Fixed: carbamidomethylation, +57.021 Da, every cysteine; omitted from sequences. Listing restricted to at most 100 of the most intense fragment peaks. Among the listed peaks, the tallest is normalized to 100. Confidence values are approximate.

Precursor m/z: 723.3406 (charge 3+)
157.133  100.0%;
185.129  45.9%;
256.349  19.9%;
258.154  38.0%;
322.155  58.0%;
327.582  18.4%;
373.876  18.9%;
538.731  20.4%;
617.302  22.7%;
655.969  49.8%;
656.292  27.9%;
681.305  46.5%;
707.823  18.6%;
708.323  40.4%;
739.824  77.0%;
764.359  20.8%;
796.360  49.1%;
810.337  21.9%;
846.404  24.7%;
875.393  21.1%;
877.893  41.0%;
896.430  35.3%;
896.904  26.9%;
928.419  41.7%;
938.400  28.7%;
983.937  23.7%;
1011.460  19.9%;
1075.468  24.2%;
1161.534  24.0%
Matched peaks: y2 +M[+15.9949]R (322.16) | y5 +PFD (681.31) | y6 +E (810.34) | y7 +Q (938.40) | y8 +H (1075.47) | y12(2+) (739.82) | y13(2+) +I (796.36) | y14(2+) +Y (877.89) | y15(2+) +T (928.42) | b2 +AL (185.13) | y2-CH4SO (258.15) | y5-CH4SO (617.30) | y8-CH4SO (1011.46) | y12-CH4SO(2+) (707.82) | y13-CH4SO(2+) (764.36) | y16-NH3(2+) (983.94) | a2 (157.13)
Suggested sequence: ALQTYISNTTHQEPFDM[+15.9949]R (prob. 99%)
Formula: C93H142N26O32S; Theoretical neutral mass: 2167.0004 Da; Error: -0.2 ppm; Backbone bonds with an ion: 10 of 17; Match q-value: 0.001; Species: Ramazzottius varieornatus; Residues the ladder does not order: A1-L2, S7-T10, P14-D16, M17-R18

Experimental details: Species in the dataset: Ramazzottius varieornatus and Hypsibius exemplaris. Recorded for this sample: material: storage cells; treatment: starved 48 h. Digestion was done with trypsin. For these measurements the instrument was Orbitrap Exploris 480 and fragmentation was done by HCD.